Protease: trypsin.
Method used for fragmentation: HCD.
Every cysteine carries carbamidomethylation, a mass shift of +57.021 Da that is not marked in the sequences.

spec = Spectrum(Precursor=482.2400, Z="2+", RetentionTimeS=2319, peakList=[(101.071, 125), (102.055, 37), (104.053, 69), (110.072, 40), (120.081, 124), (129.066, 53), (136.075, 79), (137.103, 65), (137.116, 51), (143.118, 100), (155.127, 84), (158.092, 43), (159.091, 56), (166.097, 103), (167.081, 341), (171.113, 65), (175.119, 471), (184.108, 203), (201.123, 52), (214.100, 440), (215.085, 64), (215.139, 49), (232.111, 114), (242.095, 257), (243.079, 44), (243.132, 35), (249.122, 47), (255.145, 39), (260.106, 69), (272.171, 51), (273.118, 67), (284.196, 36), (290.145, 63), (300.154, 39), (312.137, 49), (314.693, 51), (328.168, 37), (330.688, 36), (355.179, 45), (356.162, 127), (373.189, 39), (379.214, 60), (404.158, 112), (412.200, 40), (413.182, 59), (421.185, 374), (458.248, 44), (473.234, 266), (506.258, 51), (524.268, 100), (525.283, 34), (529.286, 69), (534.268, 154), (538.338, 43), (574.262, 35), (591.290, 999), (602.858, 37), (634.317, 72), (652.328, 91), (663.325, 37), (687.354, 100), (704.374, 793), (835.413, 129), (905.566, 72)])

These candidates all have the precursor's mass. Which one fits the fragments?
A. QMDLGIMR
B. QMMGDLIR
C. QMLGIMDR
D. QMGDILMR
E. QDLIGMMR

QMLGIMDR, candidate C.

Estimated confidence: 99%
Peak identities: 175.12 y1, 290.15 y2, 421.19 y3, 534.27 y4, 591.29 y5, 704.37 y6, 835.41 y7, 260.11 b2, 373.19 b3, 158.09 y1-17, 273.12 y2-17, 404.16 y3-17, 574.26 y5-17, 687.35 y6-17, 242.10 b2-18, 243.08 b2-17, 355.18 b3-18, 356.16 b3-17, 412.20 b4-18, 413.18 b4-17, 525.28 b5-18, 101.07 a1, 232.11 a2, 473.23 prec-18^2, 143.12 LG-28 internal, 171.11 LG internal, 284.20 LGI internal, 104.05 M immonium